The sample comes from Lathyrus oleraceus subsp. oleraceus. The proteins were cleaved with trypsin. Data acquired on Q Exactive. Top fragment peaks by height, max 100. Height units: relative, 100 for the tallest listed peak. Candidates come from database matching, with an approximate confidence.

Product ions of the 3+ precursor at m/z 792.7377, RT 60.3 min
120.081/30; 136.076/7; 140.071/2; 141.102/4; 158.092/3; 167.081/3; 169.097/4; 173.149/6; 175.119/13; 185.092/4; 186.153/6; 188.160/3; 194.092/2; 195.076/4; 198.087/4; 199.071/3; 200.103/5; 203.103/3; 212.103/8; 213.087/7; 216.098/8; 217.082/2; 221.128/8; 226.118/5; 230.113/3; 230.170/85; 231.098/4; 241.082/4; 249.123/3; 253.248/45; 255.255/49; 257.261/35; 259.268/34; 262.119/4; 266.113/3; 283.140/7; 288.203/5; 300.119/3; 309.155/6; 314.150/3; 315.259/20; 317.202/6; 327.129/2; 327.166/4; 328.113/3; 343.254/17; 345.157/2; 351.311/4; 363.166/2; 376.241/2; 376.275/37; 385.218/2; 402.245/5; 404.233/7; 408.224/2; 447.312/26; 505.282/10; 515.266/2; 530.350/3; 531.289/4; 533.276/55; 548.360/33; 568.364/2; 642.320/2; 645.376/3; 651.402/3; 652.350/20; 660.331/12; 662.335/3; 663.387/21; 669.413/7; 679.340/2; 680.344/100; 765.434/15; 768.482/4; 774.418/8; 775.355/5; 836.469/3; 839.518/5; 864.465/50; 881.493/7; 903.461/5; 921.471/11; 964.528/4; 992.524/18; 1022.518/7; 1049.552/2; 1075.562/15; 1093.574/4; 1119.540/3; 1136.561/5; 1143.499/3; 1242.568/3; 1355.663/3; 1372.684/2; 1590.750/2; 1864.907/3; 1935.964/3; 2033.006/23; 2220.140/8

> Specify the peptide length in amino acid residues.
17 residues long.

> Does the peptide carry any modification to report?
Yes, the following: a TMT 6/10/11-plex tag on the N-terminus and a TMT 6/10/11-plex tag on K17.

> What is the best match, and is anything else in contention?
  [+229.1629]-SSEFLAQTFNTEEDTAK[+229.1629] | very high, 99%

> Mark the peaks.
120.081 imm F, 198.087 int. NT-18, 199.071 int. SE-18, 200.103 int. AQ, 203.103 int. TE-28, 212.103 int. QT-18, 213.087 int. TE-18, 216.098 int. NT, 217.082 int. SE, 221.128 int. TF-28, 230.113 int. QT, 230.170 intact tag, 231.098 int. TE, 249.123 int. TF, 262.119 int. FN, 317.202 b1, 345.157 int. TFN-18, 363.166 int. TFN, 376.241 a2, 376.275 y1, 404.233 b2, 447.312 y2, 505.282 a3, 515.266 b3-18, 530.350 y3-18, 533.276 b3, 548.360 y3, 642.320 y9^2, 645.376 y4-18, 652.350 a4, 662.335 b4-18, 663.387 y4, 680.344 b4, 774.418 y5-18, 836.469 a6, 864.465 b6, 903.461 y6-18, 921.471 y6, 964.528 a7, 992.524 b7, 1022.518 y7, 1075.562 b8-18, 1093.574 b8, 1119.540 y8-17, 1136.561 y8

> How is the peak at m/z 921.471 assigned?
m/z 921.471 = y6; the last 6 residues (EEDTAK), charge 1+.

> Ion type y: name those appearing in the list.
y1, y2, y3, y4, y6, y7, y8 and y9.

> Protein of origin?
Legumin J (LEGJ, P05692, Pisum sativum), residues 241 to 257 (shared; other genes: 3).